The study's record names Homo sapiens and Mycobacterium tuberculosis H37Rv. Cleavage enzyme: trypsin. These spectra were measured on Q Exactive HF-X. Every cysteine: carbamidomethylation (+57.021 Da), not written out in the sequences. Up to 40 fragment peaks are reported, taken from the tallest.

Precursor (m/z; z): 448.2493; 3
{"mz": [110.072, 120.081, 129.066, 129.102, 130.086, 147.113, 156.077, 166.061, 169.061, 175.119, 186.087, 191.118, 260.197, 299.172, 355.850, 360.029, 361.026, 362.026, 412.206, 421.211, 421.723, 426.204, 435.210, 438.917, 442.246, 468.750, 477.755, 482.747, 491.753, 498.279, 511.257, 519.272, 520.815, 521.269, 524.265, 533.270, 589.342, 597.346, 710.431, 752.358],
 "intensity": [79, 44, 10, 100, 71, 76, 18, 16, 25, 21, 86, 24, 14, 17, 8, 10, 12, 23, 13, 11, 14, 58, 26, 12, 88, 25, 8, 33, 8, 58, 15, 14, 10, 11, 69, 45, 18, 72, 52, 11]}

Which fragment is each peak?
110.072 imm. H, 129.102 y1-H2O, 130.086 y1-NH3, 147.113 y1, 166.061 b1, 186.087 internal-GQ, 260.197 y2, 426.204 b7-H2O 2+, 435.210 b7 2+, 442.246 p-H2O 3+, 482.747 b8-H2O 2+, 491.753 b8 2+, 520.815 y9 2+, 533.270 b9-H2O 2+, 589.342 y10 2+

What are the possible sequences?
- (fo)-HHRPGQQITLK (confidence 85%)

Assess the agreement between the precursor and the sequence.
Theory gives m/z 448.2495; the error is then -0.4 ppm.

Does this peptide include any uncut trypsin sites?
Zero.

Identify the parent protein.
Complement C3 (C3, Q2UVX4, Bos taurus), residues 572 to 582.